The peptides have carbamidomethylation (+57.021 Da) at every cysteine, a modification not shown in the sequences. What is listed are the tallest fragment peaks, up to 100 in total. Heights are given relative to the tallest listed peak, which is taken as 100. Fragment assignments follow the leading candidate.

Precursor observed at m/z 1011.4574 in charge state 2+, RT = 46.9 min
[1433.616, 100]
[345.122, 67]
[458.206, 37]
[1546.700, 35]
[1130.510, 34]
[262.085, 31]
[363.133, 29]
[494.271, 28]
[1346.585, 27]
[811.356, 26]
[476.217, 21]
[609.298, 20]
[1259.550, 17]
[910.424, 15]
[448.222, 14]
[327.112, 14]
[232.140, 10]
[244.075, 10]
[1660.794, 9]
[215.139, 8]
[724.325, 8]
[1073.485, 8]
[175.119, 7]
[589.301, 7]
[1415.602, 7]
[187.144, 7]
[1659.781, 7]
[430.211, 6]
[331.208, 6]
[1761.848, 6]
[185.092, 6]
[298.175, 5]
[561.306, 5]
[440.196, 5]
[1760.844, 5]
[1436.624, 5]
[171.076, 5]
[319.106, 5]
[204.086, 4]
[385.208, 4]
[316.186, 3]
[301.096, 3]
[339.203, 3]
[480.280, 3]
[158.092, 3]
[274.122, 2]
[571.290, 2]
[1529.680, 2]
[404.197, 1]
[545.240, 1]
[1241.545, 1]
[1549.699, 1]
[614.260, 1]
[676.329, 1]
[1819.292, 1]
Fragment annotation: 175.119 (y1) | 232.140 (y2) | 331.208 (y3) | 494.271 (y4) | 609.298 (y5) | 724.325 (y6) | 811.356 (y7) | 910.424 (y8) | 1073.485 (y9) | 1130.510 (y10) | 1259.550 (y11) | 1346.585 (y12) | 1433.616 (y13) | 1546.700 (y14) | 1659.781 (y15) | 1760.844 (y16) | 262.085 (b2) | 363.133 (b3) | 476.217 (b4) | 589.301 (b5) | 676.329 (b6) | 158.092 (y1-NH3) | 1241.545 (y11-H2O) | 1415.602 (y13-H2O) | 1529.680 (y14-NH3) | 244.075 (b2-H2O) | 345.122 (b3-H2O) | 458.206 (b4-H2O) | 571.290 (b5-H2O) | 448.222 (a4) | 561.306 (a5) | 187.144 (internal-TL-CO) | 215.139 (internal-TL) | 298.175 (internal-TTL-H2O) | 316.186 (internal-TTL) | 1660.794 (y15 13C) | 1761.848 (y16 13C)
Top hit: CTTLISSEGYVSDDYVGR
Confidence: firm
Molecular formula: C85H132N22O33S; Monoisotopic mass: 2020.9048 Da; Protein's organism: Bos taurus; Order taken from the database: C1-T2

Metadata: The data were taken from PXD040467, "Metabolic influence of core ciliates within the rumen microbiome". The material is from Bos taurus. The sample: material: rumen fluid; extract: SDS lysate, in-gel tryptic digest. The proteins had been digested by trypsin. Measured on Q Exactive HF.